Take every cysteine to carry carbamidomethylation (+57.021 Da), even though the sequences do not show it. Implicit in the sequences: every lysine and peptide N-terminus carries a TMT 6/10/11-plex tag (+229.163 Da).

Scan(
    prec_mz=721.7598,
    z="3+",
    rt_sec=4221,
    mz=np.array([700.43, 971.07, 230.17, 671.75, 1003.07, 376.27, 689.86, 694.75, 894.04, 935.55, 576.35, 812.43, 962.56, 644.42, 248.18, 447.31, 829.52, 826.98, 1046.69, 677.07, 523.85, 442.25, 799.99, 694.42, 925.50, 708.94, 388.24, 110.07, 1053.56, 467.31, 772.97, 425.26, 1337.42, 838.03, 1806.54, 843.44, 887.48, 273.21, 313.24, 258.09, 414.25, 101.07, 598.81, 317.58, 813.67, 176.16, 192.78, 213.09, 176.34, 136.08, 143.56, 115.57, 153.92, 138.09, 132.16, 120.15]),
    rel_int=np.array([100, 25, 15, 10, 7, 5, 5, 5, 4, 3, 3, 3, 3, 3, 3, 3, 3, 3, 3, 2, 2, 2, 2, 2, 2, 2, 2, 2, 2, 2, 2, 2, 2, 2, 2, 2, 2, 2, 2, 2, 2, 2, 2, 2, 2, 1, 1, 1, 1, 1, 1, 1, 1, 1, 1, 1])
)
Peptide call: M(ox)EIQEIQLKEAK
Probability correct: 50%
Other contenders: M(ox)ELQEIQLKEAK (50%)
Measured neutral mass: 2162.258 Da
Peak assignments for the leading candidate: 101.07 -> Q immonium; 230.17 -> tag ion; 376.27 -> y1; 442.25 -> b2-CH4SO; 447.31 -> y2; 467.31 -> y4^2; 523.85 -> y5^2; 576.35 -> y3; 644.42 -> y7^2; 700.43 -> y8-NH3^2; 708.94 -> y8^2; 772.97 -> y9^2; 812.43 -> b5-CH4SO; 829.52 -> y10^2; 894.04 -> y11^2; 1046.69 -> y5

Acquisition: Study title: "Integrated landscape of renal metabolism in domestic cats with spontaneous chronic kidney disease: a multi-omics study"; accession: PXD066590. The sample was taken from Felis catus. Sample conditions: material: kidney medulla. The enzyme used for digestion was trypsin. Spectra were acquired on Orbitrap Fusion Lumos.